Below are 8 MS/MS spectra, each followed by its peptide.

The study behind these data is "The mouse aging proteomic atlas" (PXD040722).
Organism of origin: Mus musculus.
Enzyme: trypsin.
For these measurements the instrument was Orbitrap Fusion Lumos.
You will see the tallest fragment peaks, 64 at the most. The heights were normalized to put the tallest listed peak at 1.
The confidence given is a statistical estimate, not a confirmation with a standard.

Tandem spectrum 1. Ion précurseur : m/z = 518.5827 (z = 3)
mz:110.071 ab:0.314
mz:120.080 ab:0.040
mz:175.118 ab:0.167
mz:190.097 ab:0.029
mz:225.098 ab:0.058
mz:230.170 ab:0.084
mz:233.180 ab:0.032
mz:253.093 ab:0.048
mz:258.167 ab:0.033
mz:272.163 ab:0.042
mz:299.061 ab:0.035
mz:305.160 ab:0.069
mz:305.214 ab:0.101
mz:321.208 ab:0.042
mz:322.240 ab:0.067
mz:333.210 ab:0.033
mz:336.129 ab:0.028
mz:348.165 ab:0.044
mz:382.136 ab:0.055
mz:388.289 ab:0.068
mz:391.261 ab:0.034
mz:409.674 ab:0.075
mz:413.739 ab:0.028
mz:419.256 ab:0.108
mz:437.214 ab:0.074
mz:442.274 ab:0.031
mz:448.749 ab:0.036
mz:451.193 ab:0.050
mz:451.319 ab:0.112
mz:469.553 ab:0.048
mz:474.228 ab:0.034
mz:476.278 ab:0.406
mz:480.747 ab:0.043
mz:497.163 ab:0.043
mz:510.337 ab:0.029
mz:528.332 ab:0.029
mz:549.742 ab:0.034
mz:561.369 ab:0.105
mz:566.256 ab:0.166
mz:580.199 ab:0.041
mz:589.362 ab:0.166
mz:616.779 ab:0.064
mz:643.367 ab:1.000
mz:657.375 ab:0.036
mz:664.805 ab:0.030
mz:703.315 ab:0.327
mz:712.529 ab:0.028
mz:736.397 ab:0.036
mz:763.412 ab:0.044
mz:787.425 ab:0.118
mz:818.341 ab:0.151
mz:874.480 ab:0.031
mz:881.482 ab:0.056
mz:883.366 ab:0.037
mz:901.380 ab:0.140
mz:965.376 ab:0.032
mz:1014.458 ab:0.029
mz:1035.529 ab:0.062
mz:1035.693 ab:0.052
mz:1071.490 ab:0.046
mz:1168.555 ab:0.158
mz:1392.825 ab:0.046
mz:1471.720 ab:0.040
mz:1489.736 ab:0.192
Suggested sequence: (tmtpro)-NGLM(ox)DHEDFR (prob. 0.99)
Monoisotopic mass: 1552.7265 Da
Fragment assignments: 110.071 [imm. H]; 120.080 [imm. F]; 175.118 [y1]; 305.160 [y2-NH3]; 305.214 [cleaved tag]; 382.136 [int. DHE]; 391.261 [a1]; 409.674 [y6 2+]; 419.256 [b1]; 437.214 [y3]; 476.278 [b2]; 497.163 [int. DHED]; 561.369 [a3]; 566.256 [y4]; 589.362 [b3]; 616.779 [b8 2+]; 703.315 [y5]; 736.397 [b4]; 787.425 [b5-CH4SO]; 818.341 [y6]; 901.380 [y7-CH4SO]; 965.376 [y7]; 1014.458 [y8-CH4SO]; 1071.490 [y9-CH4SO]; 1168.555 [b8-CH4SO]

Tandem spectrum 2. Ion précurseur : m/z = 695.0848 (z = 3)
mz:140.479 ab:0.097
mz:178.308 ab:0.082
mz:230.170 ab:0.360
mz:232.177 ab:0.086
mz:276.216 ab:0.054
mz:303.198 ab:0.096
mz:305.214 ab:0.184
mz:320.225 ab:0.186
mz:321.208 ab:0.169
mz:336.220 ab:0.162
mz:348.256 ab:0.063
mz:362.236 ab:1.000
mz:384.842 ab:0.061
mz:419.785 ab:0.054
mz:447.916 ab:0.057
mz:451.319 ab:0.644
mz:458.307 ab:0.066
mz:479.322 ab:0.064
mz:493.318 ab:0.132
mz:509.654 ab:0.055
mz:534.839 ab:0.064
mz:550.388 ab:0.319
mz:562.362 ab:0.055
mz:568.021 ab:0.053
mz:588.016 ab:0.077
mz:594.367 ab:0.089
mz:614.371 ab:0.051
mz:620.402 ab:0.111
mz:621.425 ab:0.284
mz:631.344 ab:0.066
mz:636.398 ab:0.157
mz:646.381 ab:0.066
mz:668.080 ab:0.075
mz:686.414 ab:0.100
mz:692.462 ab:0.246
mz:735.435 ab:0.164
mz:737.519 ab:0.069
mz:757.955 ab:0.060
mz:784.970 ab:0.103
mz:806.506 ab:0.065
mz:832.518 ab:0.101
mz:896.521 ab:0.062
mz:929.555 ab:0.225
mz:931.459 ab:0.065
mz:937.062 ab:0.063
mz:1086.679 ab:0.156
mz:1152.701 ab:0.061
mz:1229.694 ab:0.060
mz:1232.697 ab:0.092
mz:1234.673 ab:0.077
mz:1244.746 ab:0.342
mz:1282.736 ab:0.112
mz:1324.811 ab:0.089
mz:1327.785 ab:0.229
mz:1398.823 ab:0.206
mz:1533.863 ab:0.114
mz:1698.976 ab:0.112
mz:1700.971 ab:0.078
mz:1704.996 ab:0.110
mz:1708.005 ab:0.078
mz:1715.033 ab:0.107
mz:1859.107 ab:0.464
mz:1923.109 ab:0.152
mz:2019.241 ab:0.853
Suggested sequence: (tmtpro)-K(tmtpro)TFTTGM(ox)AAVK(tmtpro) (prob. 0.99)
Monoisotopic mass: 2082.2329 Da
Fragment assignments: 305.214 [cleaved tag]; 419.785 [b2 2+]; 451.319 [y1]; 493.318 [b3 2+]; 534.839 [b4-H2O 2+]; 550.388 [y2]; 594.367 [b5 2+]; 614.371 [b6-NH3 2+]; 621.425 [y3]; 692.462 [y4]; 737.519 [b1]; 832.518 [y6-CH4SO]; 896.521 [y6]; 1086.679 [b4]; 1244.746 [b6]; 1282.736 [y10-CH4SO]; 1327.785 [b7-CH4SO]; 1398.823 [b8-CH4SO]; 1533.863 [b9]

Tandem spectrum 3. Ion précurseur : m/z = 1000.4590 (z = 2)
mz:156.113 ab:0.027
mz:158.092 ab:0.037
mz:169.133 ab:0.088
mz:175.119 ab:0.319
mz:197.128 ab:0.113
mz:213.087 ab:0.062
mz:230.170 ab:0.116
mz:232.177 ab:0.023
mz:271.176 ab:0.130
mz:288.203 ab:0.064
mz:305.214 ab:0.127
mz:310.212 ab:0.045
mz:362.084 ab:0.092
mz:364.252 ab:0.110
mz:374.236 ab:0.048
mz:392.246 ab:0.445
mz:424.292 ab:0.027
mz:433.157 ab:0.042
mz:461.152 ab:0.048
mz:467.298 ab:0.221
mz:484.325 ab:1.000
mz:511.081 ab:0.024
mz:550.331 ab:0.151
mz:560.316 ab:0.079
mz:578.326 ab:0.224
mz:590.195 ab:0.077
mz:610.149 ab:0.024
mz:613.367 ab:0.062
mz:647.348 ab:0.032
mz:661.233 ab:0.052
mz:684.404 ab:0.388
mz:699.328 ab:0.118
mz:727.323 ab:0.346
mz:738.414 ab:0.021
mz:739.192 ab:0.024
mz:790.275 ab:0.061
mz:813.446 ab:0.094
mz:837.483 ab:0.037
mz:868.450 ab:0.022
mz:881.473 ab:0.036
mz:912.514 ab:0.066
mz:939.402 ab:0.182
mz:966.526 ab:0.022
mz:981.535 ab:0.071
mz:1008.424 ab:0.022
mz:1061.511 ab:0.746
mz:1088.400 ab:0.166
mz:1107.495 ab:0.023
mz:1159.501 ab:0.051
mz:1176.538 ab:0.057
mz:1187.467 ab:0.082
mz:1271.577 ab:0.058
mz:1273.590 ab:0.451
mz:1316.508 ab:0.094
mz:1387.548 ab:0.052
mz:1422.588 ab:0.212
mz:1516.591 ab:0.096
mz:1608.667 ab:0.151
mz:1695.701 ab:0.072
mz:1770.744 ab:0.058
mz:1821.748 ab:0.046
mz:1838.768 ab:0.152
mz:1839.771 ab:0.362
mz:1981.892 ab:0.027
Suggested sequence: [+304.2071]-SWC[+45.9877]PDC[+45.9877]VEAEPVIR (prob. 0.90)
Fragment assignments: 158.092 [y1-NH3]; 169.133 [int. PV-CO]; 175.119 [y1]; 197.128 [int. PV]; 213.087 [int. PD]; 271.176 [y2-NH3]; 288.203 [y2]; 305.214 [cleaved tag]; 310.212 [int. PVI]; 362.084 [int. C[+45.9877]PD]; 364.252 [a1]; 392.246 [b1]; 461.152 [int. PDC[+45.9877]V]; 467.298 [y4-NH3]; 484.325 [y4]; 511.081 [int. C[+45.9877]PDC[+45.9877]]; 550.331 [a2]; 560.316 [b2-H2O]; 578.326 [b2]; 590.195 [int. PDC[+45.9877]VE]; 613.367 [y5]; 661.233 [int. PDC[+45.9877]VEA]; 684.404 [y6]; 699.328 [a3]; 727.323 [b3]; 813.446 [y7]; 912.514 [y8]; 939.402 [b5]; 1061.511 [y9]; 1088.400 [b6]; 1176.538 [y10]; 1187.467 [b7]; 1273.590 [y11]; 1316.508 [b8]; 1387.548 [b9]; 1422.588 [y12]; 1516.591 [b10]; 1608.667 [y13]

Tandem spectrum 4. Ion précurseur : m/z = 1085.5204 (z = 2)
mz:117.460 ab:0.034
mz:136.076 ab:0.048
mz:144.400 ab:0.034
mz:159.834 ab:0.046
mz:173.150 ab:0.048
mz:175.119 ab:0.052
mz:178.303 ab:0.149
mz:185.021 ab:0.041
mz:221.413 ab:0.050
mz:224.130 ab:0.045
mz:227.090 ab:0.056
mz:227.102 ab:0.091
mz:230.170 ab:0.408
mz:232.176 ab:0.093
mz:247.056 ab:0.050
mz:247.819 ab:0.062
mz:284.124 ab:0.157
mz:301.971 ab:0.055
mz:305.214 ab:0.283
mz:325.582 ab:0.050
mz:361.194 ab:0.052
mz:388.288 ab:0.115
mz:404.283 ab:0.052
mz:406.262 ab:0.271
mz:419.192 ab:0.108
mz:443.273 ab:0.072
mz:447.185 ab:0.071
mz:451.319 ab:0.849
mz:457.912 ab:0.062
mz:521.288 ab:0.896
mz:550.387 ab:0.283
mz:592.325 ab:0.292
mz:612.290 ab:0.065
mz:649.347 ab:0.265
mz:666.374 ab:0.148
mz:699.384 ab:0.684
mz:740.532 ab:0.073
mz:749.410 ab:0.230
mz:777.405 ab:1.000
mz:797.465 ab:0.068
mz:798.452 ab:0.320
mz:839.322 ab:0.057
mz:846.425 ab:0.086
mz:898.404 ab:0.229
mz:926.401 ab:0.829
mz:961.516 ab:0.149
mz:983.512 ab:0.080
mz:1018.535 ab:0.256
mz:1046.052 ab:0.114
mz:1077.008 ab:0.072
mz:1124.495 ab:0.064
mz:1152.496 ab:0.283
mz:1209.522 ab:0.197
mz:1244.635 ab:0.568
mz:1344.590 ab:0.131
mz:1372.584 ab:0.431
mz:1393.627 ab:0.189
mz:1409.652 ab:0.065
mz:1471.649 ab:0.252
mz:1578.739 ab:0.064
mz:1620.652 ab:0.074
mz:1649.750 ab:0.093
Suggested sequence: [+304.2071]-TDAGQC[+45.9877]PEGYVC[+45.9877]VK[+304.2071] (prob. 0.90)
Fragment assignments: 136.076 [imm. Y]; 227.102 [int. PE]; 247.056 [int. C[+45.9877]P]; 284.124 [int. PEG]; 305.214 [cleaved tag]; 406.262 [b1]; 447.185 [int. PEGY]; 451.319 [y1]; 521.288 [b2]; 550.387 [y2]; 592.325 [b3]; 649.347 [b4]; 699.384 [y3]; 749.410 [a5]; 777.405 [b5]; 798.452 [y4]; 898.404 [a6]; 926.401 [b6]; 961.516 [y5]; 1018.535 [y6]; 1077.008 [p-NH3 2+]; 1124.495 [a8]; 1152.496 [b8]; 1209.522 [b9]; 1244.635 [y8]; 1344.590 [a10]; 1372.584 [b10]; 1393.627 [y9]; 1471.649 [b11]; 1620.652 [b12]; 1649.750 [y12]

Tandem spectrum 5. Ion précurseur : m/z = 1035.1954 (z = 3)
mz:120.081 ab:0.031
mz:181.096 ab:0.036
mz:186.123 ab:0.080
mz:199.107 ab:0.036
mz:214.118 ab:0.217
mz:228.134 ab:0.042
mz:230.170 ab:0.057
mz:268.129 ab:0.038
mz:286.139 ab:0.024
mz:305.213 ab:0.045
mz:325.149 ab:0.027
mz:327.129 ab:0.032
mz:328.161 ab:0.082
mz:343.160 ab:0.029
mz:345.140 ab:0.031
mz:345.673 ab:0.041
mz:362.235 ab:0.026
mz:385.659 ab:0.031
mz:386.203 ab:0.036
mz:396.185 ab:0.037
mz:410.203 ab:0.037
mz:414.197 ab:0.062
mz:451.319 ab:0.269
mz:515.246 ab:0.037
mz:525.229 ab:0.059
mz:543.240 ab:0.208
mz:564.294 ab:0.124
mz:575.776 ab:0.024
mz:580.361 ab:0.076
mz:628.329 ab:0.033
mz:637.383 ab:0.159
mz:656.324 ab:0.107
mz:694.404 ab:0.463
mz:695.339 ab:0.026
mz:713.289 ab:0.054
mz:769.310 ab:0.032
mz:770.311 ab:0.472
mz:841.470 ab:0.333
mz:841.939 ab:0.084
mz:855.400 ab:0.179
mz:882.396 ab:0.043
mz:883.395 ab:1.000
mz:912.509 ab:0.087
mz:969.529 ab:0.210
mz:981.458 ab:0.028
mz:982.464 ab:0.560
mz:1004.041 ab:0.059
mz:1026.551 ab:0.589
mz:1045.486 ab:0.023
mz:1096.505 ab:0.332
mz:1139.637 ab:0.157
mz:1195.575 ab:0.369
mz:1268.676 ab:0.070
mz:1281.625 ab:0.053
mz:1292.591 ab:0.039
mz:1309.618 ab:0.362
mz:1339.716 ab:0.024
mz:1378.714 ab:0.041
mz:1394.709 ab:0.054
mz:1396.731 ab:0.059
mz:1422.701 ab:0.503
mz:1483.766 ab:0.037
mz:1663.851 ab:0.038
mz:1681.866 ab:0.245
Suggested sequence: [+304.2071]-GSDC[+45.9877]GIVNVNIPTSGAEIGGAFGGEK[+304.2071] (prob. 0.90)
Fragment assignments: 120.081 [imm. F]; 181.096 [int. PT-H2O]; 186.123 [int. VN-CO]; 199.107 [int. PT]; 214.118 [int. VN]; 228.134 [int. NI]; 268.129 [int. PTS-H2O]; 286.139 [int. PTS]; 305.213 [cleaved tag]; 328.161 [int. NVN]; 343.160 [int. PTSG]; 345.140 [int. SGAE]; 362.235 [b1]; 414.197 [int. PTSGA]; 451.319 [y1]; 543.240 [int. PTSGAE]; 564.294 [b3]; 580.361 [y2]; 637.383 [y3]; 694.404 [y4]; 713.289 [b4]; 770.311 [b5]; 841.470 [y5]; 855.400 [a6]; 883.395 [b6]; 912.509 [y6]; 969.529 [y7]; 982.464 [b7]; 1026.551 [y8]; 1096.505 [b8]; 1139.637 [y9]; 1195.575 [b9]; 1268.676 [y10]; 1281.625 [a10]; 1292.591 [b10-NH3]; 1309.618 [b10]; 1339.716 [y11]; 1378.714 [y12-H2O]; 1394.709 [a11]; 1396.731 [y12]; 1422.701 [b11]; 1483.766 [y13]; 1663.851 [y15-H2O]; 1681.866 [y15]

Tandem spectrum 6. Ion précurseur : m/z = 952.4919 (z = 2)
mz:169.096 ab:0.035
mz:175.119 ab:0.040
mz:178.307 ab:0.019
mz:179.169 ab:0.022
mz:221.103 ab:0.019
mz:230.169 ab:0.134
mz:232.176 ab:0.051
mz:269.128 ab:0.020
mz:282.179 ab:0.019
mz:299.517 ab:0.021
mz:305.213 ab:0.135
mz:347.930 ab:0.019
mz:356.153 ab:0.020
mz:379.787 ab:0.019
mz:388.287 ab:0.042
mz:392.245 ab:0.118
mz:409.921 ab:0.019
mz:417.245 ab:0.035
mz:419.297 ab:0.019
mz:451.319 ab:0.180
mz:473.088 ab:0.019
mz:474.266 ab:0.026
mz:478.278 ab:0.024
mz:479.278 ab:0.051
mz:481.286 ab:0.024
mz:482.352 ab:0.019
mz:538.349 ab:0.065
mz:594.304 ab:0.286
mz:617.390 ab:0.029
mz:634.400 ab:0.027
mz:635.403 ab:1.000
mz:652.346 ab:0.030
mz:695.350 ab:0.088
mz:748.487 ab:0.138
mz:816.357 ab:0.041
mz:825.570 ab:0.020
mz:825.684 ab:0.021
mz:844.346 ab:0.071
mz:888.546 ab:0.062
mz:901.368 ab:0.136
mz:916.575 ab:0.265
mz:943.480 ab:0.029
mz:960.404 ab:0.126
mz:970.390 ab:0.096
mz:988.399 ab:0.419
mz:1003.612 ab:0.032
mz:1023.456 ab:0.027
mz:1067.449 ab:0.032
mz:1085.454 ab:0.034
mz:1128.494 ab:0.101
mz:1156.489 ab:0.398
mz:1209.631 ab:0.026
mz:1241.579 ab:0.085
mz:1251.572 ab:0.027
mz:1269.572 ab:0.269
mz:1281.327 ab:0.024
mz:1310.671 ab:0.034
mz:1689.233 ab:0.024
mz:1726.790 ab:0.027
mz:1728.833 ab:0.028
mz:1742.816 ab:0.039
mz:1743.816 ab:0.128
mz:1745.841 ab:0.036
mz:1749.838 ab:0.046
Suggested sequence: [+304.2071]-SSDTC[+45.9877]GSPALPSK[+304.2071] (prob. 0.90)
Fragment assignments: 169.096 [int. PA]; 282.179 [int. PAL]; 305.213 [cleaved tag]; 392.245 [b1]; 451.319 [y1]; 479.278 [b2]; 538.349 [y2]; 594.304 [b3]; 617.390 [y3-H2O]; 635.403 [y3]; 695.350 [b4]; 748.487 [y4]; 816.357 [a5]; 844.346 [b5]; 901.368 [b6]; 916.575 [y6]; 943.480 [p-H2O 2+]; 960.404 [a7]; 970.390 [b7-H2O]; 988.399 [b7]; 1003.612 [y7]; 1067.449 [b8-H2O]; 1085.454 [b8]; 1128.494 [a9]; 1156.489 [b9]; 1209.631 [y9]; 1241.579 [a10]; 1251.572 [b10-H2O]; 1269.572 [b10]; 1310.671 [y10]

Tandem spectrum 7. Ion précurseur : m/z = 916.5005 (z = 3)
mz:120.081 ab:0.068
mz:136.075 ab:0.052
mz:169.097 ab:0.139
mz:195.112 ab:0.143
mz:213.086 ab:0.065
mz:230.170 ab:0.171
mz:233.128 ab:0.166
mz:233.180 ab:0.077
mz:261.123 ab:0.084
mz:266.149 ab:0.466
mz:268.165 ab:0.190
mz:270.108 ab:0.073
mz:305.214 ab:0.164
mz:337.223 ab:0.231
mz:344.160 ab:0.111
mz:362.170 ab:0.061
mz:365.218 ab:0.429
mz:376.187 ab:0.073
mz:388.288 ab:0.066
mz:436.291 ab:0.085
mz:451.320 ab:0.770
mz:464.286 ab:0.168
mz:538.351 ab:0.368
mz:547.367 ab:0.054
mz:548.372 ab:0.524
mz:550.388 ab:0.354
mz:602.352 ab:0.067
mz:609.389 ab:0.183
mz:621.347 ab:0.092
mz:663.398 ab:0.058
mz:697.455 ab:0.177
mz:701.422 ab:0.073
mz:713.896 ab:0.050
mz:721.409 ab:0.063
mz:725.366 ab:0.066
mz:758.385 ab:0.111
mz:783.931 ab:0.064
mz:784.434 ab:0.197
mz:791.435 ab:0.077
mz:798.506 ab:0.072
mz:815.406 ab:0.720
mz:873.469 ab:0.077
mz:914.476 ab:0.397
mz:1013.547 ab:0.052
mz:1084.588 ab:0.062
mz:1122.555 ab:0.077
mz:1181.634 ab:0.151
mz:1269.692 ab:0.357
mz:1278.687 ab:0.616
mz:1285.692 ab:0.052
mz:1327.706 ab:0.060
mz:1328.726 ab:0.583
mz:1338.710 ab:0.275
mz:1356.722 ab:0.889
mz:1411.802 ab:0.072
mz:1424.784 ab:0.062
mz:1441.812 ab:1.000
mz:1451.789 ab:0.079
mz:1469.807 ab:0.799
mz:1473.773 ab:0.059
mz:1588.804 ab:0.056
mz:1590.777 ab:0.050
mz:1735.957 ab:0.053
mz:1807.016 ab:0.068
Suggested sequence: [+304.2071]-SRPYLFSNSLPPAVVGC[+45.9877]ASK[+304.2071] (prob. 0.90)
Fragment assignments: 120.081 [imm. F]; 136.075 [imm. Y]; 169.097 [int. PA]; 195.112 [int. PP]; 233.128 [int. PY-CO]; 261.123 [int. PY]; 266.149 [int. PPA]; 268.165 [int. PAV]; 305.214 [cleaved tag]; 365.218 [int. PPAV]; 451.320 [y1]; 464.286 [int. PPAVV]; 538.351 [y2]; 609.389 [y3]; 758.385 [y4]; 783.931 [b11 2+]; 791.435 [b4-NH3]; 815.406 [y5]; 914.476 [y6]; 1013.547 [y7]; 1084.588 [y8]; 1181.634 [y9]; 1269.692 [b8]; 1278.687 [y10]; 1328.726 [a9]; 1338.710 [b9-H2O]; 1356.722 [b9]; 1441.812 [a10]; 1451.789 [b10-H2O]; 1469.807 [b10]

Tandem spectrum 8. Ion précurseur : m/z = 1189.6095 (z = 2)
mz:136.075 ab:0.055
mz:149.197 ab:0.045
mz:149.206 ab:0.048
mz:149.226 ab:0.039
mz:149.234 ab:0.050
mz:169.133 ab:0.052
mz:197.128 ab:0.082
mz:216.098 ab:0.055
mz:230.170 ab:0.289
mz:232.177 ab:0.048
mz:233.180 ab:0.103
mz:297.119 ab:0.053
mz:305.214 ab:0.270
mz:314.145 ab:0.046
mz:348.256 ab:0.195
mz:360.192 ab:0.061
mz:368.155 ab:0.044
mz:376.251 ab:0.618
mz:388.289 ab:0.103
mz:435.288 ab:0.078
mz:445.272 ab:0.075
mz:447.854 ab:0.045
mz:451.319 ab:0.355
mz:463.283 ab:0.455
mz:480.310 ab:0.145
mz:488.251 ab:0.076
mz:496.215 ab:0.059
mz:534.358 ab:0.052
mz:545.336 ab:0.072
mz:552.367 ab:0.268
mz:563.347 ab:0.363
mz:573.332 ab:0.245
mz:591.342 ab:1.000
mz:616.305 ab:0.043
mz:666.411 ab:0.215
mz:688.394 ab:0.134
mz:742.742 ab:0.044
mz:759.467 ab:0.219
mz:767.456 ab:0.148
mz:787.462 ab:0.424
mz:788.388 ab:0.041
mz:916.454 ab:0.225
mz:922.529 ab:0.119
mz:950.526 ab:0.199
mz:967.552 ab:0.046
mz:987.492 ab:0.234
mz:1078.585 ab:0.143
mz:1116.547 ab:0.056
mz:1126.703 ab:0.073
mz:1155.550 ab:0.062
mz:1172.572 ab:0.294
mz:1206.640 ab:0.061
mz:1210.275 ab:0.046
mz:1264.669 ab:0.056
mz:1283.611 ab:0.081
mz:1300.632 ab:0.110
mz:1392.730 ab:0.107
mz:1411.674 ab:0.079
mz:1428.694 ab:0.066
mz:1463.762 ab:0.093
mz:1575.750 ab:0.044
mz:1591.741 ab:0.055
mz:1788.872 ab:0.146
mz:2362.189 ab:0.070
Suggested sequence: [+304.2071]-ASQPVYQQGQAC[+45.9877]TNTK[+304.2071] (prob. 0.90)
Fragment assignments: 136.075 [imm. Y]; 169.133 [int. PV-CO]; 197.128 [int. PV]; 216.098 [int. SQ]; 305.214 [cleaved tag]; 314.145 [int. QQG]; 348.256 [a1]; 360.192 [int. PVY]; 376.251 [b1]; 435.288 [a2]; 445.272 [b2-H2O]; 451.319 [y1]; 463.283 [b2]; 488.251 [int. QPVY]; 534.358 [y2-H2O]; 552.367 [y2]; 563.347 [a3]; 573.332 [b3-H2O]; 591.342 [b3]; 616.305 [int. PVYQQ]; 666.411 [y3]; 688.394 [b4]; 759.467 [a5]; 767.456 [y4]; 787.462 [b5]; 916.454 [y5]; 922.529 [a6]; 950.526 [b6]; 987.492 [y6]; 1078.585 [b7]; 1155.550 [y8-NH3]; 1172.572 [y8]; 1206.640 [b8]; 1283.611 [y9-NH3]; 1300.632 [y9]; 1411.674 [y10-NH3]; 1428.694 [y10]; 1591.741 [y11]